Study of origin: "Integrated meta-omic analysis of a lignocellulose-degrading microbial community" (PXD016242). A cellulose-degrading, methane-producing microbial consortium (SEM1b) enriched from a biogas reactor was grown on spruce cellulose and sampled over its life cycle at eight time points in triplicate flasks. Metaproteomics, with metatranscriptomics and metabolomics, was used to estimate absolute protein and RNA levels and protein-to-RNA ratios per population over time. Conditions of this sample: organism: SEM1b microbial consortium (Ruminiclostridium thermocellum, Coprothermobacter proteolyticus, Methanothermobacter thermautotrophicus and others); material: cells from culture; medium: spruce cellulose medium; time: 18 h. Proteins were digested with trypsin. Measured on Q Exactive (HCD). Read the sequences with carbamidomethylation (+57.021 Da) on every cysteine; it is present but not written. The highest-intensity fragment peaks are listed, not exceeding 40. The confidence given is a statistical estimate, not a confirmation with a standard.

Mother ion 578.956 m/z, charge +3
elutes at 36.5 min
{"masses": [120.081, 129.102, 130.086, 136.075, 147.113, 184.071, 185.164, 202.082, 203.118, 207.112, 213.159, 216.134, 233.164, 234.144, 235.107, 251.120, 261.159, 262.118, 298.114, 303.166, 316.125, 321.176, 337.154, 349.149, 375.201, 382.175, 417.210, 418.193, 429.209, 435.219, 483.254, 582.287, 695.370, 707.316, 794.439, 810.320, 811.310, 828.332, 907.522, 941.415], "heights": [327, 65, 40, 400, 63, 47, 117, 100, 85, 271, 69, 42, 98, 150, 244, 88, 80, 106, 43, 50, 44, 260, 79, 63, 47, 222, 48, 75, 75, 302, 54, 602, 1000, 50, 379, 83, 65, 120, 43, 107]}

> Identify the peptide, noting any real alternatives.
YAFMGGSNLVIFNSSK
Confidence: 0.99

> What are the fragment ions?
mz,ion
120.08,F immonium
129.10,y1-H2O
130.09,y1-NH3
136.08,Y immonium
147.11,y1
184.07,int. SN-H2O
185.16,int. LV-CO
202.08,int. SN
207.11,a2
213.16,int. LV
216.13,y2-H2O
233.16,int. IF-CO
234.14,y2
235.11,b2
261.16,int. IF
262.12,int. FN
303.17,y3-H2O
316.13,int. GGSN
321.18,y3
349.15,int. FNS
375.20,int. IFN
382.18,b3
417.21,y4-H2O
418.19,y4-NH3
435.22,y4
582.29,y5
695.37,y6
794.44,y7
810.32,b8-H2O
811.31,b8-NH3
828.33,b8
907.52,y8
941.42,b9

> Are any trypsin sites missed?
Missed cleavages: none.

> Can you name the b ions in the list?
b2, b3, b8 and b9.

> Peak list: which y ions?
y1, y2, y3, y4, y5, y6, y7 and y8.

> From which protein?
Extracellular solute-binding protein family 1 (Cthe_1020, A3DE73, Acetivibrio thermocellus), residues 329 to 344.